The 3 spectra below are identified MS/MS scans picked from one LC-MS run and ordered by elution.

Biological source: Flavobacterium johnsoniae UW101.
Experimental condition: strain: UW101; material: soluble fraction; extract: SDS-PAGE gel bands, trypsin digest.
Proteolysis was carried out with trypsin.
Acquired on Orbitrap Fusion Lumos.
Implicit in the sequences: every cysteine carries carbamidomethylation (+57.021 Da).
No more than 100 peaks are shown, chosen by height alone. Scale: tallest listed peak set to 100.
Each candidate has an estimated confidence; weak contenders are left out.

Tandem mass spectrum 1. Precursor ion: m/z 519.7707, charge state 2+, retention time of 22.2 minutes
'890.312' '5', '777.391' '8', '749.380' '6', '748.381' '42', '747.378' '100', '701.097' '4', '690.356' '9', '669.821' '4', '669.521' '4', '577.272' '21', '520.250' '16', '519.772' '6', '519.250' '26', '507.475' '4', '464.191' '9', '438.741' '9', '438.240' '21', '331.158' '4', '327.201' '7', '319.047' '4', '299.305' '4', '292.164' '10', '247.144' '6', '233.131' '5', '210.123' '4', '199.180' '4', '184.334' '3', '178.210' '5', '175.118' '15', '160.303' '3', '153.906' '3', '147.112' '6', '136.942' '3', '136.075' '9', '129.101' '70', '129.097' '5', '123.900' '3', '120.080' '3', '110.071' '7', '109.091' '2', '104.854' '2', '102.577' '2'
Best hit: KYGCKPTGK, probability 90%
Calculated mass: 1037.5328 Da | Neutral mass: 1037.527 Da
Marked peaks:
129.10 → y1-H2O
136.08 → imm Y
147.11 → y1
292.16 → b2
327.20 → internal KPT
519.77 → parent(2+)
690.36 → y6
747.38 → y7
748.38 → y7 M+1
749.38 → y7 M+2

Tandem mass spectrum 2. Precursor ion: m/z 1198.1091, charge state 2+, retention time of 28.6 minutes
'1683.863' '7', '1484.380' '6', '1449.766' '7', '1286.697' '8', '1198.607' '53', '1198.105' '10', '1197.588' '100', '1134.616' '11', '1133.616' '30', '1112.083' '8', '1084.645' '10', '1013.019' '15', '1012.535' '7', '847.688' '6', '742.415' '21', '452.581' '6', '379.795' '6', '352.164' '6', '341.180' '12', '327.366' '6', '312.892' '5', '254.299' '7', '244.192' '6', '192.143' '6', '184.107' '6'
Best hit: GDAKPDKFSYSDLTKPLTQQR, probability 90%
Calculated mass: 2394.2179 Da | Neutral mass: 2394.204 Da
Marked peaks:
341.18 → internal KPD
742.42 → y6
1012.54 → y17(2+)
1084.65 → y9
1112.08 → y19(2+)
1198.11 → parent(2+)
1286.70 → y11
1449.77 → y12
1683.86 → y14

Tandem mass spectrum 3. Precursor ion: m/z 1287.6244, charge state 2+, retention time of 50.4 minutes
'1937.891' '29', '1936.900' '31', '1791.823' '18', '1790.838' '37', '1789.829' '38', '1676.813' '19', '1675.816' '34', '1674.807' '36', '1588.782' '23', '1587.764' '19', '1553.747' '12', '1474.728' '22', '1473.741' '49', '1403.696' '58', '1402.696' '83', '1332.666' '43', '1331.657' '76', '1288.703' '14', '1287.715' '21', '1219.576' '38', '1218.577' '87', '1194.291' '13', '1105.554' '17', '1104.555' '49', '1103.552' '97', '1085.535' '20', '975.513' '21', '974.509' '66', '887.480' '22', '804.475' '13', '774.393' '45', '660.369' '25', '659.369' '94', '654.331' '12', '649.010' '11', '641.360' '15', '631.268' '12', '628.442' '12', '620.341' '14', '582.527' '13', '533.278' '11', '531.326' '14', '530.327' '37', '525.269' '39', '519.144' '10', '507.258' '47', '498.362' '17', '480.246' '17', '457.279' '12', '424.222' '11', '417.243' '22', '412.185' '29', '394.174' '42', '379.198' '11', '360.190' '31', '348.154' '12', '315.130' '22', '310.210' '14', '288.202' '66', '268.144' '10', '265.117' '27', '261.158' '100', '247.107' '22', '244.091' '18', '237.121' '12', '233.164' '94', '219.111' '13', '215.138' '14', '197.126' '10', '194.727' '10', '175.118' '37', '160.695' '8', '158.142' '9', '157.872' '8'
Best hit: LFYTLFDSNAALDESIDELEIR, probability 99%
Calculated mass: 2573.2537 Da | Neutral mass: 2573.234 Da
Marked peaks:
175.12 → y1
197.13 → internal TL-H2O
215.14 → internal TL
233.16 → a2
237.12 → internal YT-CO
247.11 → internal YT-H2O
261.16 → b2
265.12 → internal YT
288.20 → y2
394.17 → internal FYT-H2O
412.19 → internal FYT
417.24 → y3
424.22 → b3
507.26 → b4-H2O
525.27 → b4
530.33 → y4
531.33 → y4 M+1
620.34 → b5-H2O
641.36 → y5-H2O
659.37 → y5
660.37 → y5 M+1
774.39 → y6
887.48 → y7
974.51 → y8
975.51 → y8 M+1
1085.54 → y9-H2O
1103.55 → y9
1104.56 → y9 M+1
1105.55 → y9 M+2
1218.58 → y10
1219.58 → y10 M+1
1331.66 → y11
1332.67 → y11 M+1
1402.70 → y12
1403.70 → y12 M+1
1473.74 → y13
1587.76 → y14
1674.81 → y15
1675.82 → y15 M+1
1676.81 → y15 M+2
1789.83 → y16
1790.84 → y16 M+1
1936.90 → y17
1937.89 → y17 M+1